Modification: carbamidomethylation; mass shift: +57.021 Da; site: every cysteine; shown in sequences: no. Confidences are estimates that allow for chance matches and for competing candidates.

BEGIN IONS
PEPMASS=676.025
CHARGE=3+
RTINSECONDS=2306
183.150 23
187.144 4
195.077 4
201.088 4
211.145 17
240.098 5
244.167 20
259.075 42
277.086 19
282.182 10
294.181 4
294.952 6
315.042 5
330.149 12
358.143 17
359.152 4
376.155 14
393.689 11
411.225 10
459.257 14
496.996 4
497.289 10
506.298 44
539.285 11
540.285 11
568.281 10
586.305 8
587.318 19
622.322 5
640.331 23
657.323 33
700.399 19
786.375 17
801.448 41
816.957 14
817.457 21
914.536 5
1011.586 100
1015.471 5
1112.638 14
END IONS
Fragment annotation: y9 (1011.586), y9^2 (506.298), b2-H2O (259.075), y7 (801.448), b6 (657.323), int(PLAEQT) (640.331), int(PL-CO) (183.150), y15-NH3^2 (817.457), y2 (244.167), b2 (277.086), y5 (587.318), y6 (700.399), b7 (786.375), b3-H2O (358.143), int(PL) (211.145), y10 (1112.638), y4 (459.257), b3 (376.155), y15-H2O^2 (816.957), int(PLAEQ) (539.285), y9-H2O^2 (497.289), int(PLA) (282.182), b5-H2O (568.281), int(PLAE) (411.225), y8 (914.536), b9 (1015.471), int(AE) (201.088)
Possible sequences:
* EM[Oxidation]VPLAEQTPLTLQSQPK: 0.99
Mods: oxidation on M2
Elemental formula: C88H148N22O30S
Calculated mass: 2025.0452 Da
Explained intensity: 87%
Protein: Zinc finger and SCAN domain-containing protein 9 (ZSCAN9, O15535)
Position in protein: 154-171
Measured neutral mass: 2025.053 Da

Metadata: Derived from Homo sapiens. Digestion protease: trypsin. The experiment used HCD for fragmentation.